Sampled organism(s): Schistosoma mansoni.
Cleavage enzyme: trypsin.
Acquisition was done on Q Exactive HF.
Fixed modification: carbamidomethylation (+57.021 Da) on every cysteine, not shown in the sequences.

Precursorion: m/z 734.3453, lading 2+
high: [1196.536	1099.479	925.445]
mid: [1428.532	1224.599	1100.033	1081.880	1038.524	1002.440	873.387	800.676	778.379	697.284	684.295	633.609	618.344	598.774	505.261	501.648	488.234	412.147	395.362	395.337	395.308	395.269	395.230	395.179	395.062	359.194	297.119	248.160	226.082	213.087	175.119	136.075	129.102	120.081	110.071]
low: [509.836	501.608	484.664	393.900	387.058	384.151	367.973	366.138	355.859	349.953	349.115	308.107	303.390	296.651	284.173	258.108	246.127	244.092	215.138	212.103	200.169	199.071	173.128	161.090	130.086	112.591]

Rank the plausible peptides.
ENADIFCIQETK
Estimated confidence: probable, 90%

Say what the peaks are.
y(2) at 248.160, y(4) at 505.261, y(5) at 618.344, y(6) at 778.379, y(7) at 925.445, y(8) at 1038.524, y(10) at 1224.599, b(2) at 244.092, y(1)-H2O at 129.102, y(1)-NH3 at 130.086, y(3)-H2O at 359.194, y(4)-NH3 at 488.234, b(2)-H2O at 226.082, b(3)-H2O at 297.119, b(4)-H2O at 412.147, Imm-F at 120.081

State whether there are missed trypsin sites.
Zero missed sites.

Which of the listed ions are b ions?
b2.